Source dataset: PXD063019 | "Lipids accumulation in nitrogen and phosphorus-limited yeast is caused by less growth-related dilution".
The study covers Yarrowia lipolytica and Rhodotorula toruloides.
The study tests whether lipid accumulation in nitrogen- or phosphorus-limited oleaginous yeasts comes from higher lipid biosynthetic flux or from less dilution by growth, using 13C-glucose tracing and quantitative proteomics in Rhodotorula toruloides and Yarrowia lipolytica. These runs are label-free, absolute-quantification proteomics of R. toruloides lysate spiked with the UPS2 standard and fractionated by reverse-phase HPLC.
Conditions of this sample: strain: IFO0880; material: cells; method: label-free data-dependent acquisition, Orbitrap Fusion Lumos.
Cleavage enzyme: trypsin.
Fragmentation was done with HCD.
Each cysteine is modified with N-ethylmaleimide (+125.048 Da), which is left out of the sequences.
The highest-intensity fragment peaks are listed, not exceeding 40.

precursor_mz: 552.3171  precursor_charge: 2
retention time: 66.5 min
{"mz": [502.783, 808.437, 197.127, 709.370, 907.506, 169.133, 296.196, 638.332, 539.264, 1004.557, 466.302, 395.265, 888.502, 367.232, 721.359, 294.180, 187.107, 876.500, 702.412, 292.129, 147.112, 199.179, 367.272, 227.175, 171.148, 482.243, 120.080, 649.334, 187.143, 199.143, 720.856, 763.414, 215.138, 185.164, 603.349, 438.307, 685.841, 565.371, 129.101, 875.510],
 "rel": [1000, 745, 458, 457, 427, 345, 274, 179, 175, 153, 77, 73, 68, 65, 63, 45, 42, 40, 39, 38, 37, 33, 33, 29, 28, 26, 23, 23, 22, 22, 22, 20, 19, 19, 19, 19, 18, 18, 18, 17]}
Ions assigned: y1+ (147.112), y2+ (294.180), y4+ (482.243), y5+ (539.264), y6+ (638.332), y7+ (709.370), y8+ (808.437), y9+ (907.506), y10+ (1004.557), y10++ (502.783), b2+ (197.127), b3+ (296.196), b4+ (395.265), b5+ (466.302), b6+ (565.371), y1-H2O+ (129.101), a2+ (169.133), a4+ (367.272), a5+ (438.307), internal VV-CO (171.148), internal VV (199.143), internal PVVA (367.232), imm. F (120.080)
Suggested sequence: VPVVAVGGMFK
How sure: confident, 99%
Bond coverage: 9 of 10 | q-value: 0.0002